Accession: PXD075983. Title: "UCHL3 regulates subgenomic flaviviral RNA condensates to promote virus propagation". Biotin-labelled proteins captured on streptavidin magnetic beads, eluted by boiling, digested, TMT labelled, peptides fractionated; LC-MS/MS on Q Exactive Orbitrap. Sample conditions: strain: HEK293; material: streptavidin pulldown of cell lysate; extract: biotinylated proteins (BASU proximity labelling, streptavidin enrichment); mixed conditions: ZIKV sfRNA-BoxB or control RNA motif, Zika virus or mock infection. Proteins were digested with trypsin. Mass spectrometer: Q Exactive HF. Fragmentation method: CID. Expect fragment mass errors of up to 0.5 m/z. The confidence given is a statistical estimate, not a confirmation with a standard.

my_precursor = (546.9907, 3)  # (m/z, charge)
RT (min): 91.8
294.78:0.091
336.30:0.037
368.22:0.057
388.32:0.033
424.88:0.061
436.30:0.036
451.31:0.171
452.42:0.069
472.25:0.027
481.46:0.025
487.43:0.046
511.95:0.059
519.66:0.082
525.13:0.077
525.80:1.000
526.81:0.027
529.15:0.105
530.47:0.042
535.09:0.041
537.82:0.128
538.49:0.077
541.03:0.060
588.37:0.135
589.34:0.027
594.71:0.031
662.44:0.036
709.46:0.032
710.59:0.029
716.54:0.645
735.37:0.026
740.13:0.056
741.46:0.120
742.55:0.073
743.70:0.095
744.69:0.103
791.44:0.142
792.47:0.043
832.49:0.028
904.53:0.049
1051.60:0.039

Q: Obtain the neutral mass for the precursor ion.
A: First m/z − 1.00728, then × 3: 1637.950 Da.

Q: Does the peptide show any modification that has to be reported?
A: Yes. Present: a TMTpro tag on the N-terminus, oxidation on M6 and a TMTpro tag on K8.

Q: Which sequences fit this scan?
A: (+304.21)-MILEIM(+15.99)HK(+304.21), 0.99

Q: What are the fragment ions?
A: 525.80 b6++, 451.31 y1, 791.44 b4, 588.37 y2, 294.78 y2++, 452.42 y1 13C, 424.88 y4++, 368.22 y3++, 904.53 b5, 792.47 b4 13C, 1051.60 b6, 436.30 b1, 662.44 b3, 589.34 y2 13C, 735.37 y3

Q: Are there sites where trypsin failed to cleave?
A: No missed cleavages.